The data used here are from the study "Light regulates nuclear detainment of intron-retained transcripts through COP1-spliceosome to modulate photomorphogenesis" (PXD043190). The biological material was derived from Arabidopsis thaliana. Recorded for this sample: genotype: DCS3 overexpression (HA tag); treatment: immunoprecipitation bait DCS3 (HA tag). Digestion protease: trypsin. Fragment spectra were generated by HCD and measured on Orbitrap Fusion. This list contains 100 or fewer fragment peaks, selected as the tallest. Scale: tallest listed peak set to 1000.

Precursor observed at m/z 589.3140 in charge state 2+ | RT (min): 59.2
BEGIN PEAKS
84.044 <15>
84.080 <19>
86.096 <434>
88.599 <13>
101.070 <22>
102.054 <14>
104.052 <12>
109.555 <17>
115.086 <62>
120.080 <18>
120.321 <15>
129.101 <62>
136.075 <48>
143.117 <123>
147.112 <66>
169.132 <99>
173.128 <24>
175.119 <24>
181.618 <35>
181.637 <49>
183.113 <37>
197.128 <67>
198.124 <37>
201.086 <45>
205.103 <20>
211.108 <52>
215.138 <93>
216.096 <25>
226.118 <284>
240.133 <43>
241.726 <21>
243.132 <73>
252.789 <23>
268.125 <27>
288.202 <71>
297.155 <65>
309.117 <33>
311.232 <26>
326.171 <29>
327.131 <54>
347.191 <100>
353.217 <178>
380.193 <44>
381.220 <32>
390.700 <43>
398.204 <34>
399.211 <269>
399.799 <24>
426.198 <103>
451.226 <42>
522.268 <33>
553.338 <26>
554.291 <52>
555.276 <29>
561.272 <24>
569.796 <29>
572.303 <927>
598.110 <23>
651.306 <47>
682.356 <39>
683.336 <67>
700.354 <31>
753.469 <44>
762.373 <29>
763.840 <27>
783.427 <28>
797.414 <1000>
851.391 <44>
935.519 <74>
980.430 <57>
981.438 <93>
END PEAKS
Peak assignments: 84.044 a1+, 84.080 Imm-K-NH3, 86.096 Imm-L/I, 101.070 Imm-Q, 102.054 Imm-E, 129.101 y1-H2O+, 147.112 y1+, 183.113 a2+, 198.124 internal PQ-CO, 201.086 internal AE, 211.108 b2+, 226.118 internal PQ, 240.133 a3+, 268.125 b3+, 297.155 internal PQA, 347.191 y3+, 353.217 a4+, 381.220 b4+, 390.700 y7-NH3++, 399.211 y7++, 426.198 internal PQAE, 451.226 internal PQPQ, 522.268 internal PQPQA, 554.291 y5-H2O+, 555.276 y5-NH3+, 572.303 y5+, 651.306 internal PQPQAE, 682.356 y6-H2O+, 683.336 y6-NH3+, 700.354 y6+, 797.414 y7+
Shortlist:
#1 (-17.03)-QVGLPQPQAEK, high
Elemental formula: C52H84N14O17
Calculated monoisotopic mass: 1176.6139 Da
Backbone bonds with an ion: 7 of 10
Precursor neutral mass: 1176.613 Da